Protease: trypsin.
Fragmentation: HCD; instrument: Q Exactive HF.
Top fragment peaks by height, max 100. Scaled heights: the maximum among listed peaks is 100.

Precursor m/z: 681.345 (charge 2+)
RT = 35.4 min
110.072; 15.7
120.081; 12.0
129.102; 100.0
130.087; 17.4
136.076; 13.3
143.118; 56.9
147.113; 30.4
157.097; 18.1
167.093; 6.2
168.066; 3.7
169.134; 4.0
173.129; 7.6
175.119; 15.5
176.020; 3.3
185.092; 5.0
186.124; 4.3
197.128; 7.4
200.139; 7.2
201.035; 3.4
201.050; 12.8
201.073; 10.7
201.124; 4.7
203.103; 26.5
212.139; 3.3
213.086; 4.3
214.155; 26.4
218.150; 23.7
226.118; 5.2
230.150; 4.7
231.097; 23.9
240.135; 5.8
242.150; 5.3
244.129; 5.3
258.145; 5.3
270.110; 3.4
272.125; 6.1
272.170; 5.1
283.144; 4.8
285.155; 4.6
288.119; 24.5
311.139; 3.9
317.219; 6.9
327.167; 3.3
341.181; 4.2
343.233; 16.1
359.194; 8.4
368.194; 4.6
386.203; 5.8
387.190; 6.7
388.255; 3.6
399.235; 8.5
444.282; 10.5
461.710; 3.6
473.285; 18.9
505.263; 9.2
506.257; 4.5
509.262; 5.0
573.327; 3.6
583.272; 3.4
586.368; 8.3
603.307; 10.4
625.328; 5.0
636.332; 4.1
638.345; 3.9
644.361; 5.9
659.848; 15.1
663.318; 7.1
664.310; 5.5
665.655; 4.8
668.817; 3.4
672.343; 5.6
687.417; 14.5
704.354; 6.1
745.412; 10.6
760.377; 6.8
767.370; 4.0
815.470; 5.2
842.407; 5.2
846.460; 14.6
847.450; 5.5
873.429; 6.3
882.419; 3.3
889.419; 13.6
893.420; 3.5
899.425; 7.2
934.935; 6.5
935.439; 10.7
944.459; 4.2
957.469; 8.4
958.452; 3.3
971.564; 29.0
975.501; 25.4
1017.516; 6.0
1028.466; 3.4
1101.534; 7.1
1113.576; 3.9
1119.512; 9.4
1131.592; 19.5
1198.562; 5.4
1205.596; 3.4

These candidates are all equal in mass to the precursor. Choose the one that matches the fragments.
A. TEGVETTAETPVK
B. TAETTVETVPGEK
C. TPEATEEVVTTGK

Option A. Ion types: b and y; matched: 12 for A, 2 for B and 1 for C.

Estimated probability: 0.99
Peaks accounted for: 129.102 is y1-H2O, 147.113 is y1, 203.103 is a2, 975.501 is y9, 288.119 is b3, 231.097 is b2, 1131.592 is y11, 130.087 is y1-NH3, 343.233 is y3, 846.460 is y8, 745.412 is y7, 444.282 is y4, 359.194 is a4, 387.190 is b4, 644.361 is y6, 672.343 is precursor-H2O++, 213.086 is b2-H2O, 1113.576 is y11-H2O, 573.327 is y5, 270.110 is b3-H2O